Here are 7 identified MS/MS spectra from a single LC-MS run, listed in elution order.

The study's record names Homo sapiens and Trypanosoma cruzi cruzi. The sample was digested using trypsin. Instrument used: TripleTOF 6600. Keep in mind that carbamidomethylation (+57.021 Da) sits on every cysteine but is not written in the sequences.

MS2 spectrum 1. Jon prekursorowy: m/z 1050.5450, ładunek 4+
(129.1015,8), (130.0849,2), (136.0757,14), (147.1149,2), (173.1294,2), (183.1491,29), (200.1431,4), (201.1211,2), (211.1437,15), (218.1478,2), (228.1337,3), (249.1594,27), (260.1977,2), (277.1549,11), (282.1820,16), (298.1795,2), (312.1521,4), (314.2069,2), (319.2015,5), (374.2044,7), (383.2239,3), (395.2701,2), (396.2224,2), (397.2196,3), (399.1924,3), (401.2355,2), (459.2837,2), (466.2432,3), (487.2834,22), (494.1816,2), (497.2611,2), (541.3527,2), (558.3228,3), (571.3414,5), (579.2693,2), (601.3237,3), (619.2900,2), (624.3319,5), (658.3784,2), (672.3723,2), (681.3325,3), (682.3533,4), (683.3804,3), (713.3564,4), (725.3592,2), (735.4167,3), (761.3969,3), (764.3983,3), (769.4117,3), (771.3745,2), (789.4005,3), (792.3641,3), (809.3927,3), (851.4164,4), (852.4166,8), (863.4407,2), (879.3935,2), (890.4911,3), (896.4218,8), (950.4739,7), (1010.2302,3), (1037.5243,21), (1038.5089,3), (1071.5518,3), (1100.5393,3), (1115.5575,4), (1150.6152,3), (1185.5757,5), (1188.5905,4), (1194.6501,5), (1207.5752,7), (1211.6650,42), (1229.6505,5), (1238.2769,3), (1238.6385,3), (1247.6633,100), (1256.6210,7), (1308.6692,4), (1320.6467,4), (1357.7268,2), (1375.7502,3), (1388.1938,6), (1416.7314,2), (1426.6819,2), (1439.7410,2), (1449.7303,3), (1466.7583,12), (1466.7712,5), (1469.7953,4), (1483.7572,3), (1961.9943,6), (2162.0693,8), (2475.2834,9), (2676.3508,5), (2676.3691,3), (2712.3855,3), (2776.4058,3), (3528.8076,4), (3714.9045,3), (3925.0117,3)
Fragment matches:
- y1, 147.1149
- y2, 218.1478
- y3, 319.2015
- y6, 601.3237
- y7, 764.3983
- y8, 851.4164
- y9, 950.4739
- y10, 1037.5243
- y11, 1150.6152
- y12, 1247.6633
- y12++, 624.3319
- y13, 1375.7502
- y23, 2475.2834
- y37++, 1961.9943
- b2, 277.1549
- b3, 374.2044
- b4, 487.2834
- b5, 558.3228
- b6, 672.3723
- b34+++, 1238.2769
- y1-H2O, 129.1015
- y1-NH3, 130.0849
- y2-NH3, 201.1211
- y12-H2O, 1229.6505
- y13-H2O, 1357.7268
- a2, 249.1594
- internal PI-CO, 183.1491
- internal PI, 211.1437
- internal PIA, 282.1820
- internal PVD, 312.1521
- internal PIAN, 396.2224
- imm Y, 136.0757
Peptide call: LYPIANGNNQSPVDIKTSETKHDTSLKPISVSYNPATAK
Est. probability: 90%
Calculated monoisotopic mass: 4198.1546 Da | Mass error: -0.9 ppm | Cleavages seen: 18 of 38 | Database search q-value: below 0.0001

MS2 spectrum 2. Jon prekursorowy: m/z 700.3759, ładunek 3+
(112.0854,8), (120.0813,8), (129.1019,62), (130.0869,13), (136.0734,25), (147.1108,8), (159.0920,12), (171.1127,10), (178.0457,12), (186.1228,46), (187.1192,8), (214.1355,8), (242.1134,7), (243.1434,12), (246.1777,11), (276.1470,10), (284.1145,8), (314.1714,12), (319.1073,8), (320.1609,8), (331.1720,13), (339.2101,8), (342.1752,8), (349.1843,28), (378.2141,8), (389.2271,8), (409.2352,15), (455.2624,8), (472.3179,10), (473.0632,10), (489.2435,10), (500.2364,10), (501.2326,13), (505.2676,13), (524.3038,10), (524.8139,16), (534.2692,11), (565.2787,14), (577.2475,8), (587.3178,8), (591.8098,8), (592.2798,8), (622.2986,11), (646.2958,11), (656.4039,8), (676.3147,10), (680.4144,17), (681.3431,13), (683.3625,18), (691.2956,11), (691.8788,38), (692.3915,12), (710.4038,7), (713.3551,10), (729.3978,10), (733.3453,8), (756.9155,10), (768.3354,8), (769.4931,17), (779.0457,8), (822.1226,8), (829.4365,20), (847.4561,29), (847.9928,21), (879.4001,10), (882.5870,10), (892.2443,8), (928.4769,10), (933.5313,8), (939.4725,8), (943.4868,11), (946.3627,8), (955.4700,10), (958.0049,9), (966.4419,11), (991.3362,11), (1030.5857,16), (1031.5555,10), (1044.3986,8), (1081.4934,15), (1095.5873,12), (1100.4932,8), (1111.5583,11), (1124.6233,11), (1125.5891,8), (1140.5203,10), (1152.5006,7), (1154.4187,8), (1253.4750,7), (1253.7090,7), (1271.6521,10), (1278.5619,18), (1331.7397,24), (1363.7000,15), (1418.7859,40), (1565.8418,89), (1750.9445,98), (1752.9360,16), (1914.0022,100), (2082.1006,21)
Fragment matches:
- y6, 680.4144
- y10++, 524.3038
- y13, 1331.7397
- y14, 1418.7859
- y15, 1565.8418
- y16++, 847.4561
- y17, 1750.9445
- y18, 1914.0022
- b2, 186.1228
- b3, 349.1843
- b5, 534.2692
- b6, 681.3431
- y9-NH3, 933.5313
- y10-NH3, 1030.5857
- b3-H2O, 331.1720
- imm R-NH3, 112.0854
- imm F, 120.0813
- imm Y, 136.0734
Peptide call: GKYGQFSGLNPGGRPITPPR
Est. probability: 90%
Calculated monoisotopic mass: 2098.1072 Da | Mass error: -0.6 ppm | Cleavages seen: 8 of 19 | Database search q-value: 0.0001

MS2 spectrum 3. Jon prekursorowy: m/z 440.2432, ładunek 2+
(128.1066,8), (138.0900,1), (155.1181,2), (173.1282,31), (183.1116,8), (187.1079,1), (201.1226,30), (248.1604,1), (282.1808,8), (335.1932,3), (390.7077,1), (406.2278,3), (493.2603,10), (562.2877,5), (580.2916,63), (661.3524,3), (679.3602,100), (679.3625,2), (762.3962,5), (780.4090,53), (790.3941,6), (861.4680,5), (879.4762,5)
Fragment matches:
- y2, 248.1604
- y3, 335.1932
- y6, 580.2916
- y7, 679.3625
- y8, 780.4090
- y8++, 390.7077
- b2, 201.1226
- y6-H2O, 562.2877
- y7-H2O, 661.3524
- y8-H2O, 762.3962
- b2-H2O, 183.1116
- b3-H2O, 282.1808
- a2, 173.1282
- precursor, 879.4762
Peptide call: VTVGSTSTK
Est. probability: 98%
Calculated monoisotopic mass: 878.4709 Da | Mass error: +1.1 ppm | Cleavages seen: 5 of 8 | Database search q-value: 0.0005

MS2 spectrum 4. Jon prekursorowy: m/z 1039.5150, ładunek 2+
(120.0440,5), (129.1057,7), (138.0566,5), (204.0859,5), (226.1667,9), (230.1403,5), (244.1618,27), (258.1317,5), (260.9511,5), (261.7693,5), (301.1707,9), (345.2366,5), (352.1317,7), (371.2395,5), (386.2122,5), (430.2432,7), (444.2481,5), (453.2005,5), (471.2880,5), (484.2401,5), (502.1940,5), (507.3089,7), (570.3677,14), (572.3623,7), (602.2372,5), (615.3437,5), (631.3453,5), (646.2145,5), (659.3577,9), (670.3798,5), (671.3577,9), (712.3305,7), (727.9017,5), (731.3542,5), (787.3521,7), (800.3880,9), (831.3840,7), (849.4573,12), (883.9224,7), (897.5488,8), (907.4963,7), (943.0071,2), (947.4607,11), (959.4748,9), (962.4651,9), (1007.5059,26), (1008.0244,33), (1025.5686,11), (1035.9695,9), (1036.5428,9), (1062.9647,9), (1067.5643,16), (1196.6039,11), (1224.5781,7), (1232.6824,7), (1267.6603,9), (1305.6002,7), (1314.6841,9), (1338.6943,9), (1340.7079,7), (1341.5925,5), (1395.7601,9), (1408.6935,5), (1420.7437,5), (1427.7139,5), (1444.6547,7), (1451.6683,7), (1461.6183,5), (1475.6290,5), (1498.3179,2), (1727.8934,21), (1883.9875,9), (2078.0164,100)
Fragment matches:
- y2, 244.1618
- y4, 471.2880
- y5, 570.3677
- y10, 1067.5643
- y11, 1196.6039
- y12, 1267.6603
- y13, 1395.7601
- b9-CH4SO, 947.4607
- b14-CH4SO, 1444.6547
- precursor-CH4SO++, 1007.5059
- precursor, 2078.0164
Peptide call: FSM[Oxidation]PGFKAEGPEVDVNLPK
Est. probability: 90%
Calculated monoisotopic mass: 2077.0190 Da | Mass error: -1.7 ppm | Cleavages seen: 7 of 18 | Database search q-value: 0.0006

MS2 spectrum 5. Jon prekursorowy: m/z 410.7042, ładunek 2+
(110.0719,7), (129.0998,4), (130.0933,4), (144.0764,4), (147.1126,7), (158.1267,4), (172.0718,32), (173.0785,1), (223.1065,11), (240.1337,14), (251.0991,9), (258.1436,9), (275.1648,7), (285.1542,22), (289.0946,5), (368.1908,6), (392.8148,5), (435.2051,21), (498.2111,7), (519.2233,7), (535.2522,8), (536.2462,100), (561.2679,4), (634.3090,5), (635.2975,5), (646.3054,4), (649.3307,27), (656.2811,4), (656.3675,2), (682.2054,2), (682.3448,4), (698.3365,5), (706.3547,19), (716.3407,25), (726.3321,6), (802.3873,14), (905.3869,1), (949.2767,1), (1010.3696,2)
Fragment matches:
- y1, 147.1126
- y3, 435.2051
- y4, 536.2462
- y5, 649.3307
- y6, 706.3547
- b2, 172.0718
- b3, 285.1542
- y2-NH3, 258.1436
- y4-NH3, 519.2233
- b4-H2O, 368.1908
- b6-H2O, 656.2811
- a2, 144.0764
- internal CQ, 289.0946
Peptide call: NGITCQK
Est. probability: 99%
Calculated monoisotopic mass: 819.3909 Da | Mass error: +3.6 ppm | Cleavages seen: 5 of 6 | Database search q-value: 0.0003

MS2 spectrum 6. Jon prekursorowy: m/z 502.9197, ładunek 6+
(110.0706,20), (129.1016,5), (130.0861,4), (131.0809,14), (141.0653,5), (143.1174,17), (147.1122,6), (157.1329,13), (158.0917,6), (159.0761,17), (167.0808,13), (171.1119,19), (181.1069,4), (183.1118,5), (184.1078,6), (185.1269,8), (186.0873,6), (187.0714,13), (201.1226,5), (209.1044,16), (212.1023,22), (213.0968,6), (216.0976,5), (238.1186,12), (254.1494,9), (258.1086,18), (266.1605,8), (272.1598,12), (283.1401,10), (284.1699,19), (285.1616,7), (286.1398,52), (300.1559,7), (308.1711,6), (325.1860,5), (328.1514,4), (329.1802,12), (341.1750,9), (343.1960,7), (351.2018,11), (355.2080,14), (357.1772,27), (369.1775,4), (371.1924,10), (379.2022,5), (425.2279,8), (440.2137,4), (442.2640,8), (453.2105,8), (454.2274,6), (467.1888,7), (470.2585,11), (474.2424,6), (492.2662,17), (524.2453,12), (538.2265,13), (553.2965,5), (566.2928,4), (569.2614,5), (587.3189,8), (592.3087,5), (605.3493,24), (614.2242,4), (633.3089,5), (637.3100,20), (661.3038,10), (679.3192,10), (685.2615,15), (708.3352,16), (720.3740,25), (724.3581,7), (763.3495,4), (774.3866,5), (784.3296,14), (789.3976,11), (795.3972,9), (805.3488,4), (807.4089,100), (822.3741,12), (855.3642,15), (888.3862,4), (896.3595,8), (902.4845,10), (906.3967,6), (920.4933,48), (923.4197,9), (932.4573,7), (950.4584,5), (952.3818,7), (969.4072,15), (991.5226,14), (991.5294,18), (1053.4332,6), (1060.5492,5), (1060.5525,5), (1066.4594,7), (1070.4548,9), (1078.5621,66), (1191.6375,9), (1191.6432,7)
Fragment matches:
- y1, 147.1122
- y2, 284.1699
- y3, 355.2080
- y4, 492.2662
- y5, 605.3493
- y6, 720.3740
- y7, 807.4089
- y8, 920.4933
- y9, 991.5294
- y10, 1078.5621
- y11, 1191.6432
- b2, 171.1119
- b3, 286.1398
- b4, 357.1772
- b5, 470.2585
- y1-H2O, 129.1016
- y1-NH3, 130.0861
- y2-H2O, 266.1605
- y7-H2O, 789.3976
- y8-H2O, 902.4845
- y10-H2O, 1060.5525
- y11-H2O++, 587.3189
- b6-H2O, 553.2965
- a2, 143.1174
- a4, 329.1802
- a5, 442.2640
- internal SA-CO, 131.0809
- internal SA-H2O, 141.0653
- internal AL-CO, 157.1329
- internal NA-CO, 158.0917
- internal SA, 159.0761
- internal AH-CO, 181.1069
- internal LS-H2O, 183.1118
- internal PN-CO, 184.1078
- internal AL, 185.1269
- internal NA, 186.0873
- internal AD, 187.0714
- internal LS, 201.1226
- internal AH, 209.1044
- internal PN, 212.1023
- internal TN, 216.0976
- internal ALS-H2O, 254.1494
- internal ADA, 258.1086
- internal ALS, 272.1598
- internal PNA, 283.1401
- internal DAL, 300.1559
- internal VAH, 308.1711
- internal ALSA, 343.1960
- internal ADAL, 371.1924
- internal SDLH, 453.2105
- internal HVDD, 467.1888
- imm H, 110.0706
Peptide call: VADALTNAVAHVDDM[Oxidation]PNALSALSDLHAHK
Est. probability: 99%
Calculated monoisotopic mass: 3011.4771 Da | Mass error: -0.8 ppm | Cleavages seen: 15 of 28 | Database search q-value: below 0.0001

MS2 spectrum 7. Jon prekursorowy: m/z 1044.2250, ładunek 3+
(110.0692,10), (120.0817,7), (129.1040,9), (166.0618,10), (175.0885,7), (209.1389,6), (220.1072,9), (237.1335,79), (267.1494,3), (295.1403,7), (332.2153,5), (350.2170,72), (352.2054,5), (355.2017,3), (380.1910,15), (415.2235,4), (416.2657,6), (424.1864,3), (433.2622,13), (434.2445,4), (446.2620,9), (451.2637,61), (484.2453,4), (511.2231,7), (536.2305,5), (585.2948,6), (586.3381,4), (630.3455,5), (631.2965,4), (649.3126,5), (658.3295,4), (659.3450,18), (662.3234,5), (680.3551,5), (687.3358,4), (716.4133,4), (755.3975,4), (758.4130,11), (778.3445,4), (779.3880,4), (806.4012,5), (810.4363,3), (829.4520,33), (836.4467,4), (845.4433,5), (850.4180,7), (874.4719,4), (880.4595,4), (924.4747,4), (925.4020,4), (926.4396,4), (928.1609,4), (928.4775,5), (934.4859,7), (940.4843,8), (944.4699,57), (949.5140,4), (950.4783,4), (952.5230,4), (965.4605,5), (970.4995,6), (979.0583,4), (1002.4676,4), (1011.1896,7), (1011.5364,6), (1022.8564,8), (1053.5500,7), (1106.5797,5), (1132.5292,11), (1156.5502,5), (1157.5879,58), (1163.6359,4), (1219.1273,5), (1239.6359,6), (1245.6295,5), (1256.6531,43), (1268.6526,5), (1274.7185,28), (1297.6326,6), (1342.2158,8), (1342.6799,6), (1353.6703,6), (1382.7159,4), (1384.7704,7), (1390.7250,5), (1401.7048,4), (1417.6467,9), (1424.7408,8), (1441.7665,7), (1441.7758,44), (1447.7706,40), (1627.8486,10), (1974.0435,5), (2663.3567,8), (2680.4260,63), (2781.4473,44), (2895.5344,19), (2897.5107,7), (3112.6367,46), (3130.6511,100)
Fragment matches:
- y4, 416.2657
- y7, 659.3450
- y8, 758.4130
- y9, 829.4520
- y9++, 415.2235
- y10, 944.4699
- y12, 1157.5879
- y13, 1256.6531
- y15, 1441.7758
- y16, 1627.8486
- y26, 2680.4260
- y27, 2781.4473
- y28++, 1447.7706
- b2, 237.1335
- b3, 350.2170
- b4, 451.2637
- b7, 806.4012
- b8, 934.4859
- b10, 1106.5797
- b13, 1390.7250
- b15++, 845.4433
- y6-NH3, 585.2948
- y13-NH3, 1239.6359
- y15-NH3, 1424.7408
- y24-NH3++, 1219.1273
- y26-NH3, 2663.3567
- y27-NH3++, 1382.7159
- b15-H2O++, 836.4467
- b28-NH3++, 1441.7665
- a2, 209.1389
- precursor, 3130.6511
- imm H, 110.0692
Peptide call: VHLTPEEKTAVNALWGKVNVDAVGGEALGR
Est. probability: 99%
Calculated monoisotopic mass: 3129.6571 Da | Mass error: -1.3 ppm | Cleavages seen: 16 of 29 | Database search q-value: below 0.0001